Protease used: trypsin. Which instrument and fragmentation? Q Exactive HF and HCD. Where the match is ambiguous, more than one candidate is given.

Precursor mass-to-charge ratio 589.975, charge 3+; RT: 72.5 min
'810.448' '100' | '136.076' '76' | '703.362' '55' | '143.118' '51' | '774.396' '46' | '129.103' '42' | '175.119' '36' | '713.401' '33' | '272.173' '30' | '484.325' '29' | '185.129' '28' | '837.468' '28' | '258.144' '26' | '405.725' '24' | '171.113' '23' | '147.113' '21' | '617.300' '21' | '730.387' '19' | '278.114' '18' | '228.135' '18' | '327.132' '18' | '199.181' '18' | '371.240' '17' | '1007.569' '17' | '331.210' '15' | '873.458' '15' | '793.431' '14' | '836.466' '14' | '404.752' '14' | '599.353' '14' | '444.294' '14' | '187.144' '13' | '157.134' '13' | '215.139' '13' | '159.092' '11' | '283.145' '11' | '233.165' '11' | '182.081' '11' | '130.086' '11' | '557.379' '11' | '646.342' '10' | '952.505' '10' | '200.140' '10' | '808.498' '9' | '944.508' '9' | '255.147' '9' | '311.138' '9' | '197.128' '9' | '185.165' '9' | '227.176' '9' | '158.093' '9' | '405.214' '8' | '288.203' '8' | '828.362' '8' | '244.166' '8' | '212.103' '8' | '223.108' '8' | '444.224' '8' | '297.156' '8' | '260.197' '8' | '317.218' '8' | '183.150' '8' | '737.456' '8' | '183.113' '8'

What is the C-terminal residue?
Arginine (R)

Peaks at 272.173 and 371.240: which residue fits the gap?
Taking the difference yields 99.067, in agreement with valine (V), residue mass 99.068.

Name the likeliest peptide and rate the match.
SGLFYYNLPNDLVPR
Estimated confidence: 99%

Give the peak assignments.
810.448 y7, 136.076 imm. Y, 175.119 y1, 713.401 y6, 272.173 y2, 484.325 y4, 258.144 b3, 405.725 y7^2+, 327.132 PND internal, 371.240 y3, 793.431 y7-17, 599.353 y5, 255.147 y2-17, 158.093 y1-17, 405.214 b4, 828.362 b7-17
Probably mixed in: IAVLTGLSAAVAGAEEVAK, charge 3, m/z 590.67; its peaks: 147.113 y1, 185.129 b2, 317.218 y3, 646.342 y6, 703.362 y7, 774.396 y8, 944.508 y10